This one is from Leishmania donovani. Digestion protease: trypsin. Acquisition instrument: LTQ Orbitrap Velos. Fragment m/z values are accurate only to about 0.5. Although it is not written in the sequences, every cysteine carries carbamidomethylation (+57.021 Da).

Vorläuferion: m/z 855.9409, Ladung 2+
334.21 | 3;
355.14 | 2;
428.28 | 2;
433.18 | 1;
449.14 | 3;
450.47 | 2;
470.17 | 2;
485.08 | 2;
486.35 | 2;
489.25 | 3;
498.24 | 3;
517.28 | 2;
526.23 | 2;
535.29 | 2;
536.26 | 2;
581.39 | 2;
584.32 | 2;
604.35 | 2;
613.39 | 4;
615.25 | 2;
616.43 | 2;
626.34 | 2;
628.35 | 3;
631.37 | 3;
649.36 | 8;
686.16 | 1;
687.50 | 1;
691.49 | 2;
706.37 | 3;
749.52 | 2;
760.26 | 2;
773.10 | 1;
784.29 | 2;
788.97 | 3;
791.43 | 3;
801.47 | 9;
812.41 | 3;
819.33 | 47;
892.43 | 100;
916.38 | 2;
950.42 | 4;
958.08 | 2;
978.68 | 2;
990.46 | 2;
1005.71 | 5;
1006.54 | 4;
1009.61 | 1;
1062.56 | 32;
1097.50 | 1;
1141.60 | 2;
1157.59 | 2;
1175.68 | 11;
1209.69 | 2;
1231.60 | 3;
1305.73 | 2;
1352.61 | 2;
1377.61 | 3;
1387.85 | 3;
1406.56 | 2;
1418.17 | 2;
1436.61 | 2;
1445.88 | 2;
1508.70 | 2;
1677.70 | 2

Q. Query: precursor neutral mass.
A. The expression (m/z − 1.00728) × 2 evaluates to 1709.867 Da.

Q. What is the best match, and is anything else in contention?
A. DFADSLGIPFLETSAK (99%)

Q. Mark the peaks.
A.
b3+ 334.21
b4+ 449.14
y5+ 535.29
b6+ 649.36
b7+ 706.37
a8+ 791.43
b8-H2O+ 801.47
b8+ 819.33
y8+ 892.43
y9+ 1005.71
y10+ 1062.56
y11-H2O+ 1157.59
y11+ 1175.68
y13+ 1377.61

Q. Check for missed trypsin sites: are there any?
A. No, none.

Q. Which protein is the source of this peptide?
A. Ras-related protein RAB1A, putative (LdCL_270012700, A0A3Q8IE68), residues 138 to 153; number of other genes with the same peptide: 3.